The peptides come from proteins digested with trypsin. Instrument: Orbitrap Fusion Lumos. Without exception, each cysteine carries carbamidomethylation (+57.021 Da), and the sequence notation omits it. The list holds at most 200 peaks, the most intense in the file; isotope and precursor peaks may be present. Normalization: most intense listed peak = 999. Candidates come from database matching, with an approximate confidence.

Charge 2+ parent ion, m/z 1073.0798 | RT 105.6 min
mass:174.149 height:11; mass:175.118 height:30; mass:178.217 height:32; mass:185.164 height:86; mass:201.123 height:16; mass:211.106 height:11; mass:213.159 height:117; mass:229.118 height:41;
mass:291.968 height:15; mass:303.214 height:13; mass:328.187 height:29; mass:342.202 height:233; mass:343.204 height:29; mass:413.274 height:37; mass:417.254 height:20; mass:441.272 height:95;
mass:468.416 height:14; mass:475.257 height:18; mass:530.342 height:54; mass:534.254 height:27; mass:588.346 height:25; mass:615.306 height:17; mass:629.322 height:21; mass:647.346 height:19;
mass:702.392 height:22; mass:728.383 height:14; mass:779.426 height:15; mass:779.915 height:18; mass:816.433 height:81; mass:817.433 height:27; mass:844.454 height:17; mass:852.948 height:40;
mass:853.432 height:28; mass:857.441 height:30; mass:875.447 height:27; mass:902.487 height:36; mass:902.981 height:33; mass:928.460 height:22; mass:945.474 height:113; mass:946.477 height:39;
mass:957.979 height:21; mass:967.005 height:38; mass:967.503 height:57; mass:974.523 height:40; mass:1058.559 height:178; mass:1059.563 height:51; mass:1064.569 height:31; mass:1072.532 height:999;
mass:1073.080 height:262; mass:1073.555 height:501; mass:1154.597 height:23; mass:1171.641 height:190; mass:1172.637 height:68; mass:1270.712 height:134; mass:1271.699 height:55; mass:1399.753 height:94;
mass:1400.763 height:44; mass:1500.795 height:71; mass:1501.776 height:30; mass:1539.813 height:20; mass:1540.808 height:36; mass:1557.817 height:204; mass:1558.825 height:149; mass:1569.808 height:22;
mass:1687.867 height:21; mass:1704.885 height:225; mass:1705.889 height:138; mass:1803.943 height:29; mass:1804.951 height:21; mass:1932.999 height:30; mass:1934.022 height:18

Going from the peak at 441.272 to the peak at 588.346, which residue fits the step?
Gap 147.074: phenylalanine (F), residue mass 147.068.

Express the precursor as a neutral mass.
Computed: 2144.145 Da. Method: (m/z − 1.00728) × 2.

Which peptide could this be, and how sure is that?
IVEVFGTEVLLENGDINRK (prob. 99%)

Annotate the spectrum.
a2 at 185.164 | int VE-CO at 201.123 | int VE-H2O at 211.106 | b2 at 213.159 | int VE at 229.118 | y2 at 303.214 | int VEV at 328.187 | b3 at 342.202 | b3 iso1 at 343.204 | a4 at 413.274 | y3 at 417.254 | b4 at 441.272 | int VEVF at 475.257 | y4 at 530.342 | b5 at 588.346 | y6 at 702.392 | y7 at 816.433 | y7 iso1 at 817.433 | y15++ at 852.948 | b8-H2O at 857.441 | b8 at 875.447 | y16++ at 902.487 | y16++ iso1 at 902.981 | y8 at 945.474 | y8 iso1 at 946.477 | y17++ at 967.005 | y17++ iso1 at 967.503 | b9 at 974.523 | y9 at 1058.559 | y9 iso1 at 1059.563 | p-NH3++ at 1064.569 | p++ at 1073.080 | y10 at 1171.641 | y10 iso1 at 1172.637 | y11 at 1270.712 | y12 at 1399.753 | y12 iso1 at 1400.763 | b14 at 1500.795 | y14-H2O at 1539.813 | y14-NH3 at 1540.808 | y14 at 1557.817 | y14 iso1 at 1558.825 | y15-NH3 at 1687.867 | y15 at 1704.885 | y15 iso1 at 1705.889 | y16 at 1803.943 | y16 iso1 at 1804.951 | y17 at 1932.999

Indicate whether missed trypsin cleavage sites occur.
1, namely after R18.

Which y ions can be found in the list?
y2, y3, y4, y6, y7, y8, y9, y10, y11, y12, y14, y15, y16 and y17.

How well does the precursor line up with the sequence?
The expected m/z is 1073.0811, making the error -1.3 ppm.